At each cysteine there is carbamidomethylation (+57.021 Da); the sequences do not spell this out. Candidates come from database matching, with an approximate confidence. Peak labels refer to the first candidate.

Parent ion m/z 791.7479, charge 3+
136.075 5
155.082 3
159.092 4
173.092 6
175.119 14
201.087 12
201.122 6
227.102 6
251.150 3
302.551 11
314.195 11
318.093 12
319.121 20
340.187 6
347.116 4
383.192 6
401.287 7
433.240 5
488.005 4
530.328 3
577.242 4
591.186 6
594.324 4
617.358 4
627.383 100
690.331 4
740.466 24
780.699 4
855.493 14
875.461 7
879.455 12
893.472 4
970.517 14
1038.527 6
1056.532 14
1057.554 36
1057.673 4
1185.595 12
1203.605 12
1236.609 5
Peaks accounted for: 136.075 = immonium Y, 173.092 = a2, 175.119 = y1, 201.087 = b2, 201.122 = int. VT, 227.102 = int. PE, 251.150 = int. IH, 314.195 = y5++, 318.093 = int. SDD, 340.187 = int. IPE, 383.192 = b4-H2O, 401.287 = y3, 530.328 = y4, 577.242 = int. HEYF, 740.466 = y6, 855.493 = y7, 875.461 = b8-H2O, 893.472 = b8, 970.517 = y8, 1038.527 = b9-H2O, 1056.532 = b9, 1057.554 = y9, 1185.595 = b10-H2O, 1203.605 = b10
Putative peptide: EAVTIIHEYFLSDDIPELIR - near certain, 99%
Calculated monoisotopic mass: 2372.2264 Da
Matched intensity: 56%
Bonds covered: 12 of 19
Organism: Cajanus cajan
Precursor neutral mass: 2372.222 Da
Stretches of unproven order: E1-A2, V3-E8

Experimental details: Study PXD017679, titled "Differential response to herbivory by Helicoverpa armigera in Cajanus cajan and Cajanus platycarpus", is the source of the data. The material is from Cajanus cajan. Conditions of this sample: material: leaf. Digestion was done with trypsin. Which instrument? Q Exactive HF.